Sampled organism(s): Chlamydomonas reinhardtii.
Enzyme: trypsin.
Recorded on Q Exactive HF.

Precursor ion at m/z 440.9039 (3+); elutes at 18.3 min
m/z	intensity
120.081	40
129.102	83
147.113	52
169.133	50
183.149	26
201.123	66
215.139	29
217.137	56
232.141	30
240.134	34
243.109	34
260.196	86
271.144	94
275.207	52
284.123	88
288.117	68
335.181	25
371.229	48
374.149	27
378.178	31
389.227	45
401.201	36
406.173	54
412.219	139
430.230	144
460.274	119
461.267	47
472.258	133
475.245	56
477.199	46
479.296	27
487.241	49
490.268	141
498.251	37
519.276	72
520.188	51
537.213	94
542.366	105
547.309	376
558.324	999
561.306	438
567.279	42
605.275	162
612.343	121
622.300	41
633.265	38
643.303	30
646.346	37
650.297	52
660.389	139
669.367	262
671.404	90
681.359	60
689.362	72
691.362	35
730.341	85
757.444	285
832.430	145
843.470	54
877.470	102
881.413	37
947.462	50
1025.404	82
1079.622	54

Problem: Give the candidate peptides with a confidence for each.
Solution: IMGANYIPGEKK [0.99]

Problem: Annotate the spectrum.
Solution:
558.324  y5+
412.219  internal PGEK
671.404  y6+
284.123  internal PGE
129.102  y1-H2O+
217.137  a2+
406.173  internal GANY
275.207  y2+
650.297  b6+
147.113  y1+
461.267  y4+
622.300  a6+
633.265  b6-NH3+
243.109  internal GAN
374.149  internal MGAN

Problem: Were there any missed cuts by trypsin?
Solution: 1, located after K11.

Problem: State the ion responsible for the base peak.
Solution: The peak at m/z 558.324 is the ion y5+, which here means the last 5 residues (PGEKK), charge 1+.

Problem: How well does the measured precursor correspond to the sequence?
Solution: The mass error is -0.7 ppm, as the calculated m/z is 440.9042.